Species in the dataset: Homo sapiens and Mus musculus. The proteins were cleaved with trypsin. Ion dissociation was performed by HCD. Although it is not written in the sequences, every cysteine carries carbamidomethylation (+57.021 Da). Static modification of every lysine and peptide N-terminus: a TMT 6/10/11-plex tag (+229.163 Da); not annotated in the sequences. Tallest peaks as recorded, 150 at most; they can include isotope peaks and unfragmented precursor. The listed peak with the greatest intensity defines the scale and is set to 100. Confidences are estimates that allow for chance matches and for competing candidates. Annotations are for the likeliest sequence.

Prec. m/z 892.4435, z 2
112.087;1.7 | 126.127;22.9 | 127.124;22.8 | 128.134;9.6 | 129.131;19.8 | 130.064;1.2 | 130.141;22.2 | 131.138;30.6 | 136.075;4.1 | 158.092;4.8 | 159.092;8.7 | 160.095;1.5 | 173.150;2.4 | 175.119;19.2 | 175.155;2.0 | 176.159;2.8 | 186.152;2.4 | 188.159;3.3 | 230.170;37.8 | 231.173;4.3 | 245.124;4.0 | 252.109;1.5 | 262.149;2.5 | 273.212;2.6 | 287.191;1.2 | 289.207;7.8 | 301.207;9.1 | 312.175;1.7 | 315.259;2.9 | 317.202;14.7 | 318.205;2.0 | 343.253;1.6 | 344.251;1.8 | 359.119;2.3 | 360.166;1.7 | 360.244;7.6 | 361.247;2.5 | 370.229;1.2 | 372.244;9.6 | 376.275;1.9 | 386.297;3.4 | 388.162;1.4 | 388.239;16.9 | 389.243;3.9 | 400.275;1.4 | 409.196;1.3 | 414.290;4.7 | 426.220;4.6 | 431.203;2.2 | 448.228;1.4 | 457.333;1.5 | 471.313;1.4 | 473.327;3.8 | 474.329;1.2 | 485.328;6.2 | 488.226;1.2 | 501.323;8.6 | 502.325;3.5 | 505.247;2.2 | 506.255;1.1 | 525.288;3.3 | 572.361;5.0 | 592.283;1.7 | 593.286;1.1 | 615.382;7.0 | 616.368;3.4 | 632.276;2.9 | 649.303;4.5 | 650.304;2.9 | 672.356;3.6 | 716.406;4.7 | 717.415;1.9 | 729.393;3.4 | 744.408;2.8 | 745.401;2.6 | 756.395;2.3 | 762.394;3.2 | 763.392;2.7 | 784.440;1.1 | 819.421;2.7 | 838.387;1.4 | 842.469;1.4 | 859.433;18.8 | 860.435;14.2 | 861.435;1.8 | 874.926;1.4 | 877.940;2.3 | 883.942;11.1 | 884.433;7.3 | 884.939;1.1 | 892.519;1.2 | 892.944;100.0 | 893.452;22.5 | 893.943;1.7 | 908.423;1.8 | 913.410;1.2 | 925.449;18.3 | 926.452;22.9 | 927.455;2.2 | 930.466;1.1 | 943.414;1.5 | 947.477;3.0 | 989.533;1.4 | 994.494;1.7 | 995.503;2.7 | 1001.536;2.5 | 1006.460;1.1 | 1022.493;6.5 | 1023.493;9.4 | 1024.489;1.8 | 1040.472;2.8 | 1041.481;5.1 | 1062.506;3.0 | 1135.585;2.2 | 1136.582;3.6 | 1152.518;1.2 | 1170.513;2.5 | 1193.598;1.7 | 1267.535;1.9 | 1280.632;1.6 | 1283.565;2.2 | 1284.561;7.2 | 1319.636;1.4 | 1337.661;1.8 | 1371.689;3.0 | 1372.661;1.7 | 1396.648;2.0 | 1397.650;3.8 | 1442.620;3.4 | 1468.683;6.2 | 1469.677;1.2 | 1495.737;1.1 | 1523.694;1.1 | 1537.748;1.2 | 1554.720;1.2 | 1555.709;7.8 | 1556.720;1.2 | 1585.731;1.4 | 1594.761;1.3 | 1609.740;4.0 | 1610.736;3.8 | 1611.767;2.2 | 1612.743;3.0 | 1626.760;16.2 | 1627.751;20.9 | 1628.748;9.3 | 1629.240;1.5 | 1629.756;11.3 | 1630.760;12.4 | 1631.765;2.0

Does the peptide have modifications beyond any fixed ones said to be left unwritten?
Nope.

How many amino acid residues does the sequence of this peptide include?
The peptide has 14 residues.

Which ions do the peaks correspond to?
175.119  y1+
262.149  y2+
448.228  y3+
505.247  y4+
592.283  y5+
649.303  y6+
762.394  y7+
925.449  y8+
1040.472  y9+
1283.565  y11+
1396.648  y12+
317.202  b1+
388.239  b2+
501.323  b3+
744.408  b5+
859.433  b6+
1022.493  b7+
1135.585  b8+
158.092  y1-NH3+
245.124  y2-NH3+
431.203  y3-NH3+
488.226  y4-NH3+
632.276  y6-NH3+
908.423  y8-NH3+
370.229  b2-H2O+
1319.636  b11-NH3+
289.207  a1+
360.244  a2+
473.327  a3+
359.119  internal NED
388.162  internal GSGW
112.087  immonium R-NH3
136.075  immonium Y
159.092  immonium W
230.170  whole tag
126.127  tag reporter
127.124  tag reporter
128.134  tag reporter
129.131  tag reporter
130.141  tag reporter
131.138  tag reporter
160.095  immonium W M+1
231.173  whole tag M+1
318.205  b1+ M+1
361.247  a2+ M+1
389.243  b2+ M+1
474.329  a3+ M+1
502.325  b3+ M+1
506.255  y4+ M+1
593.286  y5+ M+1
650.304  y6+ M+1
763.392  y7+ M+1
860.435  b6+ M+1
861.435  b6+ M+2

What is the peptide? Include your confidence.
SALNEDYIGSGWSR
How sure: confident, 99%